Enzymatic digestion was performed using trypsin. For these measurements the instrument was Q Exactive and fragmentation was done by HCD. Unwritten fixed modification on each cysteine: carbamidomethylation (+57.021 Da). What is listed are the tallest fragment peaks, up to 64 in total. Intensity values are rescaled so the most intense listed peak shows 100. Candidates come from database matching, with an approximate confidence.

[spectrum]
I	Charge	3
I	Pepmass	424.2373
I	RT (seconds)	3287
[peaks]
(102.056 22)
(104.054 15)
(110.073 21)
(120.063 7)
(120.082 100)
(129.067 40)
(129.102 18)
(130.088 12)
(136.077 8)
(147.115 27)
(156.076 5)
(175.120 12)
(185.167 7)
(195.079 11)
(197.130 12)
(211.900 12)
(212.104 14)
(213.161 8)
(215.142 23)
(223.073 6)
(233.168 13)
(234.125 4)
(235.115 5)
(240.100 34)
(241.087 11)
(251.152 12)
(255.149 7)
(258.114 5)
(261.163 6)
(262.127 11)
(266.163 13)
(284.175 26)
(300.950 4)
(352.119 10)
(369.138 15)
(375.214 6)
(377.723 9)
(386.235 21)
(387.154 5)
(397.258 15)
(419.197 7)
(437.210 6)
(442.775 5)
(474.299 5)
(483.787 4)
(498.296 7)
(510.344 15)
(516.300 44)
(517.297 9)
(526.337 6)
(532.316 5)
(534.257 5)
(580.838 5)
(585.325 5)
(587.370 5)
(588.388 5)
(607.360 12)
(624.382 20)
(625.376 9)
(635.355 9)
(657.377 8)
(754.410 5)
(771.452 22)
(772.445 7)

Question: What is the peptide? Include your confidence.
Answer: EQEIFNLLHK
Est. probability: 0.99
Alternative assignments: -

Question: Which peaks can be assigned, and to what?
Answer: 102.056 (a1), 110.073 (Imm-H), 120.082 (Imm-F), 129.102 (y1-H2O), 130.088 (y1-NH3), 147.115 (y1), 233.168 (IF-CO internal), 240.100 (b2-H2O), 241.087 (b2-NH3), 251.152 (LH internal), 258.114 (b2), 261.163 (IF internal), 266.163 (y2-H2O), 284.175 (y2), 369.138 (b3-H2O), 377.723 (y6-NH3^2+), 386.235 (y6^2+), 387.154 (b3), 397.258 (y3), 442.775 (y7^2+), 498.296 (y8-H2O^2+), 510.344 (y4), 607.360 (y5-NH3), 624.382 (y5), 771.452 (y6)

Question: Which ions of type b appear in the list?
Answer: b2 and b3.

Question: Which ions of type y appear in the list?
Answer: y1, y2, y3, y4, y5, y6 and y7.